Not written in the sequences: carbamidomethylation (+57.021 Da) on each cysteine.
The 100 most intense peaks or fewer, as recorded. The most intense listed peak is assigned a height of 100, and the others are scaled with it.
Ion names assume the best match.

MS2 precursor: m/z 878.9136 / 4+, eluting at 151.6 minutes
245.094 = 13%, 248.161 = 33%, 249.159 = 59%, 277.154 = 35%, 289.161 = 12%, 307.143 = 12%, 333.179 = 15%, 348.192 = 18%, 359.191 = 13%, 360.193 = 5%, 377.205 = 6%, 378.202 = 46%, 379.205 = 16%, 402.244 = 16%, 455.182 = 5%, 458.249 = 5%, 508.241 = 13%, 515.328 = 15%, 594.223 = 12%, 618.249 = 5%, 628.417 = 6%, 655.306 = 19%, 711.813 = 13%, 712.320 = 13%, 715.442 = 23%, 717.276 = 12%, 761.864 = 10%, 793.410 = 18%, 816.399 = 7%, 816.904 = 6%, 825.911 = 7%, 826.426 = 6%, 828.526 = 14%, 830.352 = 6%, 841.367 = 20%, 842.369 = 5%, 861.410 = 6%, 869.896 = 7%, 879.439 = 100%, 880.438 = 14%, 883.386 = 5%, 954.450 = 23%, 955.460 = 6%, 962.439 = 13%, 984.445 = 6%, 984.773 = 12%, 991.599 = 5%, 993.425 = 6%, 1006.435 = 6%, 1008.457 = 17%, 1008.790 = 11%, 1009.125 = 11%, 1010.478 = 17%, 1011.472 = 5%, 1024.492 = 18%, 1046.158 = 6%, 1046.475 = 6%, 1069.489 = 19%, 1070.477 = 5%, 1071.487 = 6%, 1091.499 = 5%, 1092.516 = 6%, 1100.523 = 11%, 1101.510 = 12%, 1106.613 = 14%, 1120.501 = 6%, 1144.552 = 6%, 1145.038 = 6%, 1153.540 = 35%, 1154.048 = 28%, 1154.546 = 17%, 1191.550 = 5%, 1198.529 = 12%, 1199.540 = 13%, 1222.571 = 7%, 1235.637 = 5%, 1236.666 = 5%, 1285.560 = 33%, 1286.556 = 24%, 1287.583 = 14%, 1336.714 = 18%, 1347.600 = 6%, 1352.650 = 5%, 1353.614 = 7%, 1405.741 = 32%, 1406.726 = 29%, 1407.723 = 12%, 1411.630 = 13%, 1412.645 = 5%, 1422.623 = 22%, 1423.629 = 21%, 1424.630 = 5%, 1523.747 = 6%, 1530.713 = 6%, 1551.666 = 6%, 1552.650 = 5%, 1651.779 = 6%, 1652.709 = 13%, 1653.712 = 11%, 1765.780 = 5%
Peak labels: 248.161 y2, 348.192 YLA internal, 359.191 y3-H2O, 360.193 y3-H2O isotope, 377.205 y3, 378.202 b3, 379.205 b3 isotope, 508.241 y4, 655.306 y5, 711.813 y12++, 712.320 y12++ isotope, 841.367 y7, 842.369 y7 isotope, 883.386 y15++, 954.450 y8, 955.460 y8 isotope, 984.445 y26+++, 984.773 y26+++ isotope, 1046.158 b28+++, 1069.489 y9, 1070.477 b9, 1071.487 b9 isotope, 1144.552 y21-H2O++, 1145.038 y21-NH3++, 1153.540 y21++, 1154.048 y21++ isotope, 1154.546 y21++ 2nd isotope, 1198.529 y10, 1199.540 y10 isotope, 1222.571 b22++, 1285.560 y11, 1286.556 y11 isotope, 1287.583 b11-NH3, 1422.623 y12, 1423.629 y12 isotope, 1424.630 y12 2nd isotope, 1551.666 y13, 1652.709 y14, 1653.712 y14 isotope, 1765.780 y15
Proposed peptides:
1) TLYLAYCANHPSAVSVLTEHSEDLGEFMETK (near certain, 99%)
Elemental formula: C154H234N38O52S2 | Precursor mass error: -0.6 ppm | Intensity explained: 43% | Cleavages seen: 17 of 30 | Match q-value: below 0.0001 | Protein match: Rho guanine nucleotide exchange factor 7 (Arhgef7, Q9ES28) | Position in protein: 338-368 | Protein's organism: Mus musculus

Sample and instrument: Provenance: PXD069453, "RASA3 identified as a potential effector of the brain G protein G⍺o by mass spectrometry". Species of origin: Mus musculus. Recorded for this sample: material: whole brain lysate immunoprecipitate; treatment: anti-Gαo IP, GTPγS; dose: 100 µM nucleotide; extract: gel plug in-gel tryptic digest. Cleaved with trypsin. Which instrument? Q Exactive Plus.